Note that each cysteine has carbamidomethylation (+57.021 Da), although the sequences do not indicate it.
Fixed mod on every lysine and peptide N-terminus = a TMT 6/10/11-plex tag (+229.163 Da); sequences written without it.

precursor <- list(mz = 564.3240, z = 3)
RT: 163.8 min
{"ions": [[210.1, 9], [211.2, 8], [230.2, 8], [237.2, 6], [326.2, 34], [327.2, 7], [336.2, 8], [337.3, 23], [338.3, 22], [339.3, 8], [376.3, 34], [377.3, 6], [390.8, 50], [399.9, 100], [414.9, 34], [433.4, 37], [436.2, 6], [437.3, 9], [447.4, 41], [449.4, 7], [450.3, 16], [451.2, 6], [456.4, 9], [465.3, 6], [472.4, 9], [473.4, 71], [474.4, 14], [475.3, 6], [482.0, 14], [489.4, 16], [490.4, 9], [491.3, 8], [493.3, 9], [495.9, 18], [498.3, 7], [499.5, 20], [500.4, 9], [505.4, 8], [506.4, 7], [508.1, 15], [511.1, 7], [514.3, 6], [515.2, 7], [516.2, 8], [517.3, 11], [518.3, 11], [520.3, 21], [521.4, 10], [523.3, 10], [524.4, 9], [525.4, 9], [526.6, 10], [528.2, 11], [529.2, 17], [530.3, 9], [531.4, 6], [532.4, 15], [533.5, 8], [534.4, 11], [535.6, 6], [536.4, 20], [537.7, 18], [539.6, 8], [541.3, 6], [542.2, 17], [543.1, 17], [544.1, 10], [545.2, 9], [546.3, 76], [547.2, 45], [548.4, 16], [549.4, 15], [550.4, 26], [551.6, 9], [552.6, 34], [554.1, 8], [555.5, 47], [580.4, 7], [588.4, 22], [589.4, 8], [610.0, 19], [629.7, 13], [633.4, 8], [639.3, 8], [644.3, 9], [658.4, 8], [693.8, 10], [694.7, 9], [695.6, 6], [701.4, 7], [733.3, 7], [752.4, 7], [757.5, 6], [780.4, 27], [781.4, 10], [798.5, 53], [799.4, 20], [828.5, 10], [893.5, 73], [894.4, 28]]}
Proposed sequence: QFQM(ox)IPLDPK [99%]
Elemental formula: C72[13C]8H129N15[15N]2O20S
Theoretical neutral mass: 1689.9530 Da
Matched intensity: 40%
Backbone bonds with an ion: 8 of 9
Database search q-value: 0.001
Protein: Thrombospondin-1 (Thbs1, Q80YQ1)
Precursor neutral mass: 1689.950 Da
Assignments:
mz,ion
399.9,y5++
893.5,b5
473.4,y2
798.5,y5
390.8,b4++ or y5-H2O++
447.4,b5++
376.3,y1
552.6,b7++
894.4,b5 13C
780.4,b4
588.4,y3
799.4,y5 13C
610.0,b8++
495.9,b6++
474.4,y2 13C
781.4,b4 13C
456.4,y6++ or y2-NH3
658.4,b9++ or y9-H2O++
589.4,y3 13C
505.4,b2
633.4,b3
701.4,y4
752.4,a4
377.3,y1 13C
237.2,y2++

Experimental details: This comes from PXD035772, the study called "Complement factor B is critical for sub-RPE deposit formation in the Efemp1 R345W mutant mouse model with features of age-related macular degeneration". The sample derives from Mus musculus. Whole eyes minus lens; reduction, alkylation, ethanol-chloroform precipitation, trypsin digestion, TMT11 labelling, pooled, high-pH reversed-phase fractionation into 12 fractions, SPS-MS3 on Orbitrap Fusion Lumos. For digestion, trypsin was used. MS/MS on Orbitrap Fusion Lumos, fragmentation by CID. Expect fragment mass errors of up to 0.5 m/z.